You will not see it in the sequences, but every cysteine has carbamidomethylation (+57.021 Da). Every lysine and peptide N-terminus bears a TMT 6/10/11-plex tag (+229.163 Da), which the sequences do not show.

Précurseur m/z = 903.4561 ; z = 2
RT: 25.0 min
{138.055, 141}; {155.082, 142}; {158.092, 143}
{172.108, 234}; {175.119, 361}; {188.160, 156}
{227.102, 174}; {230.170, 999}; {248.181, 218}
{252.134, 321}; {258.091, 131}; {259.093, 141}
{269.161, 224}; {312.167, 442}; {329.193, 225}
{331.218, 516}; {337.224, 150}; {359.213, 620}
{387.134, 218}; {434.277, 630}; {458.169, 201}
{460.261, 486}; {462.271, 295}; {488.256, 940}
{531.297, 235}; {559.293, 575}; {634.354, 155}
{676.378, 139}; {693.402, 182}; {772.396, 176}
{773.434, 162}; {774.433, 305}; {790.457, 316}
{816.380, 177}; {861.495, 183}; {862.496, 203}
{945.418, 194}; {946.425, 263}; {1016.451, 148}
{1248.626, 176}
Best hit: EEAPCEAPPGPLPGR
How sure: 99%
Modifications: only the fixed ones
Precursor mass error: -0.2 ppm
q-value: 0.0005
Protein match: PH domain leucine-rich repeat protein phosphatase 1 (Phlpp1, Q9WTR8)
Neutral mass: 1804.898 Da
Order not shown by the fragments: P4-C5, P9-L12, P13-G14
Ions assigned: 175.119 [y1 +R] | 329.193 [y3 +PG] | 693.402 [y7] | 790.457 [y8 +P] | 861.495 [y9 +A] | 359.213 [b1 +E] | 488.256 [b2 +E] | 559.293 [b3 +A] | 816.380 [b5 +PC] | 945.418 [b6 +E] | 1016.451 [b7 +A] | 158.092 [y1-NH3] | 312.167 [y3-NH3] | 676.378 [y7-NH3] | 773.434 [y8-NH3] | 331.218 [a1] | 460.261 [a2] | 531.297 [a3] | 155.082 [PG internal] | 252.134 [PPG internal] | 258.091 [PC internal] | 387.134 [PCE internal] | 458.169 [EAPC internal] | 462.271 [PPGPL internal] | 230.170 [cleaved tag] | 862.496 [y9 iso1]

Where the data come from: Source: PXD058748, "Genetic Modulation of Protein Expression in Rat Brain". organism=Rattus norvegicus. Cleavage enzyme: trypsin. For these measurements the instrument was Orbitrap Fusion and fragmentation was done by HCD.